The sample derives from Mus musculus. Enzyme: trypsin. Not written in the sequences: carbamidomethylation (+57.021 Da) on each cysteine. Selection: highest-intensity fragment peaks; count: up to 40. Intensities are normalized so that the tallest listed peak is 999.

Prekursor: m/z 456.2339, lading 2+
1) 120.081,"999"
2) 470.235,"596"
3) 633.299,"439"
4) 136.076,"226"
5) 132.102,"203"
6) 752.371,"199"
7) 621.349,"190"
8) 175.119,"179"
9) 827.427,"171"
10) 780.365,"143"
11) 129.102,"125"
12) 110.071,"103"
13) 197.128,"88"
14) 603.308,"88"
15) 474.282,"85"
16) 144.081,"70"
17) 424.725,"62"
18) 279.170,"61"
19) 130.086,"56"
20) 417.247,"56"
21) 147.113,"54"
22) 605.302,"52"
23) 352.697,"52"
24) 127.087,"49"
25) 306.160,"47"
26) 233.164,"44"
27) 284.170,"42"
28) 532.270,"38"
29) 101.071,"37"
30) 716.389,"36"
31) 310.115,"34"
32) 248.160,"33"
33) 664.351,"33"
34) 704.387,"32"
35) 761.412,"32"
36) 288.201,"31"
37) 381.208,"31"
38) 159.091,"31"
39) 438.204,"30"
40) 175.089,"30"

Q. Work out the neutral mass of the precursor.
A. In daltons, 910.453, from (m/z − 1.00728) × 2.

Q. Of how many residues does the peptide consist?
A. 7 amino acid residues.

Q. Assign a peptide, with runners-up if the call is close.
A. RTPDYFL (confidence 0.90)

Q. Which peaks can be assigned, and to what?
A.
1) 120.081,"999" immonium F
2) 470.235,"596" b4
3) 633.299,"439" b5
4) 136.076,"226" immonium Y
5) 132.102,"203" y1
6) 752.371,"199" a6
7) 621.349,"190" ?
8) 175.119,"179" ?
9) 827.427,"171" ?
10) 780.365,"143" b6
11) 129.102,"125" ?
12) 110.071,"103" ?
13) 197.128,"88" ?
14) 603.308,"88" ?
15) 474.282,"85" ?
16) 144.081,"70" ?
17) 424.725,"62" ?
18) 279.170,"61" y2
19) 130.086,"56" ?
20) 417.247,"56" ?
21) 147.113,"54" ?
22) 605.302,"52" a5
23) 352.697,"52" ?
24) 127.087,"49" ?
25) 306.160,"47" ?
26) 233.164,"44" ?
27) 284.170,"42" ?
28) 532.270,"38" ?
29) 101.071,"37" ?
30) 716.389,"36" ?
31) 310.115,"34" ?
32) 248.160,"33" ?
33) 664.351,"33" ?
34) 704.387,"32" ?
35) 761.412,"32" ?
36) 288.201,"31" ?
37) 381.208,"31" ?
38) 159.091,"31" ?
39) 438.204,"30" ?
40) 175.089,"30" ?

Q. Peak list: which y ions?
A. y1 and y2.